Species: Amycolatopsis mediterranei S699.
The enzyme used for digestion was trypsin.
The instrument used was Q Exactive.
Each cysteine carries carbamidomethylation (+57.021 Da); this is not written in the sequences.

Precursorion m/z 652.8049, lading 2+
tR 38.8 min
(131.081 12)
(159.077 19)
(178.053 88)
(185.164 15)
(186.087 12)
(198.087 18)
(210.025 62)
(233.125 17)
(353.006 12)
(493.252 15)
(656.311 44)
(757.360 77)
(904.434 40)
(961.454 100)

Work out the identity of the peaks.
493.252 -> y4; 656.311 -> y5; 757.360 -> y6; 904.434 -> y7; 961.454 -> y8; 159.077 -> b2; 198.087 -> b3-H2O; 131.081 -> a2; 186.087 -> internal-GQ

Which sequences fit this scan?
GTGQGFTYNFGR, probability 99%

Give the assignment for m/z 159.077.
What appears at m/z 159.077 is b2, namely the first 2 residues (GT), charge 1+.